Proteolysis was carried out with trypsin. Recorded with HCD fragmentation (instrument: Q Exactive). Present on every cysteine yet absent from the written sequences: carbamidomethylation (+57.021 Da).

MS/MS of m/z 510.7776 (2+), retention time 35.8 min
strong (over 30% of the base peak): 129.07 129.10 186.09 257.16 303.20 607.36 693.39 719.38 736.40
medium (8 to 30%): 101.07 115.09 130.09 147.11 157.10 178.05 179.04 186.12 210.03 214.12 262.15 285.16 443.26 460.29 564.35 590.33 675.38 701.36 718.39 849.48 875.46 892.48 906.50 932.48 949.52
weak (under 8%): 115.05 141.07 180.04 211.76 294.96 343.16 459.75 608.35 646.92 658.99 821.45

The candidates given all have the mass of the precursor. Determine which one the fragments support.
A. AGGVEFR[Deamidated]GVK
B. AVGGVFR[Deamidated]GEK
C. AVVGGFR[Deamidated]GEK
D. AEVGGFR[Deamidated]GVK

A, i.e. AGGVEFR[Deamidated]GVK. Matches (b and y ions) = 9 for A, 4 for B, 2 for C and 5 for D.

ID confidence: fairly high, 90%
Peak labels: a2 (101.07) | int. GG (115.05) | b2 (129.07) | y1-H2O (129.10) | y1-NH3 (130.09) | y1 (147.11) | int. GV (157.10) | b3 (186.09) | int. GGV (214.12) | a4 (257.16) | b4 (285.16) | y3 (303.20) | int. GGVE (343.16) | y4-NH3 (443.26) | y4 (460.29) | y5-NH3 (590.33) | y5 (607.36) | y6-H2O (718.39) | y6-NH3 (719.38) | y6 (736.40) | y8-NH3 (875.46) | y9-NH3 (932.48) | y9 (949.52)